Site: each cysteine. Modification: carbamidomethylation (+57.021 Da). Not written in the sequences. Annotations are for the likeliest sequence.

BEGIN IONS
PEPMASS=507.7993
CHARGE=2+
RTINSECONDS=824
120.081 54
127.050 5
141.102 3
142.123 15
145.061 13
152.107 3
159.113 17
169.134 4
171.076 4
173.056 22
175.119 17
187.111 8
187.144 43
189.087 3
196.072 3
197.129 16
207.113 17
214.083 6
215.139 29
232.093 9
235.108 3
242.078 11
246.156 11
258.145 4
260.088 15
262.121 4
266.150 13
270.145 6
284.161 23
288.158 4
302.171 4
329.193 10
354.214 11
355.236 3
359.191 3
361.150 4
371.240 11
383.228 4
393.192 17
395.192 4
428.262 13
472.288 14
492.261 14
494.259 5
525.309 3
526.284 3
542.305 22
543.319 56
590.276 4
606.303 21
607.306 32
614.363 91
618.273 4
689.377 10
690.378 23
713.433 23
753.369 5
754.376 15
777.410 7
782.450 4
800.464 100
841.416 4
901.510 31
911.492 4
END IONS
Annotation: y1 = 175.12; y3 = 371.24; y4 = 472.29; y6 = 614.36; y7 = 713.43; y8 = 800.46; y9 = 901.51; b2 = 215.14; b3 = 302.17; b6 = 543.32; y3-17 = 354.21; y8-18 = 782.45; b2-18 = 197.13; b3-18 = 284.16; b4-18 = 383.23; b6-18 = 525.31; a2 = 187.14; int. TS-18 = 171.08; int. TS = 189.09; int. SVA = 258.15; int. ATP = 270.15; int. TSV = 288.16; int. TSVA = 359.19
Leading candidate: ITSVAATPVR (prob. 99%)
Chemical formula: C44H79N13O14; Monoisotopic mass: 1013.5869 Da; Precursor mass error: -2.9 ppm; Share of listed intensity explained: 52%; Bonds covered: 7 of 9; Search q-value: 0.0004; Neutral mass: 1013.584 Da; Stretches of unproven order: P8-V9
Looks chimeric with: DGSFNVM[Oxidation]AR (2+, m/z 506.73): b2 = 173.06; y2 = 246.16; b3 = 260.09; y3 = 393.19; y4 = 492.26; y5 = 606.30; y6 = 753.37

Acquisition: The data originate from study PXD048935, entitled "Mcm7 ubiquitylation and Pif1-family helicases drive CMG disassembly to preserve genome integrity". Origin (species): Saccharomyces cerevisiae. Experimental condition: strain: W303 background; material: cell extract immunoprecipitate; time: mid S-phase; extract: IgG immunoprecipitation, gel lane cut into 40 slices. Peptides were generated by digestion with trypsin. The mass spectrometer used for acquisition was Orbitrap Exploris 480.